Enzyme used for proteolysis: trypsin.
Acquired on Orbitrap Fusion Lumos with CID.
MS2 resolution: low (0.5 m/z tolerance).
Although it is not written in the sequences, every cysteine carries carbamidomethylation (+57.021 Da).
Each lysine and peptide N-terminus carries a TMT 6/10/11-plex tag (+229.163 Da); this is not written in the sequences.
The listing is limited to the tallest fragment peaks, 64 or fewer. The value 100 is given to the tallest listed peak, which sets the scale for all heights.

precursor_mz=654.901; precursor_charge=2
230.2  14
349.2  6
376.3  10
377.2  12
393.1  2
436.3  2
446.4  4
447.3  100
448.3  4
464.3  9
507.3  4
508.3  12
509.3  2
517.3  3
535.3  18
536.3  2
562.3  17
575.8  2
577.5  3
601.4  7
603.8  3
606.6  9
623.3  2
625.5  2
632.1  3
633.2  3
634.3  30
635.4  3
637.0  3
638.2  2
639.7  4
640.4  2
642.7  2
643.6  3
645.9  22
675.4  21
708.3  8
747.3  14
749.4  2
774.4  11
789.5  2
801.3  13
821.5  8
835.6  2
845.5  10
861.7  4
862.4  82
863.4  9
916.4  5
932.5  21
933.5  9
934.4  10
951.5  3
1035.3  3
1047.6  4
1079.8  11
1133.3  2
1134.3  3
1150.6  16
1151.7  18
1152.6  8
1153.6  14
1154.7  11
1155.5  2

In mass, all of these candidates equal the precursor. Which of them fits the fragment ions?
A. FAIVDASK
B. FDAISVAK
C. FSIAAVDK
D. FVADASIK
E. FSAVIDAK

Answer: E

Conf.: almost certain
Assignments:
447.3	y2+
862.4	b6+
634.3	b4+
645.9	precursor-H2O++
932.5	y7+
675.4	y4+
535.3	b3+
562.3	y3+
747.3	b5+
377.2	b1+
774.4	y5+
845.5	y6+
376.3	y1+
933.5	b7+
863.4	b6+ M+1
464.3	b2+
349.2	a1+
916.4	b7-NH3+
448.3	y2+ M+1
507.3	a3+
446.4	b2-H2O+
635.4	b4+ M+1
517.3	b3-H2O+
436.3	a2+
536.3	b3+ M+1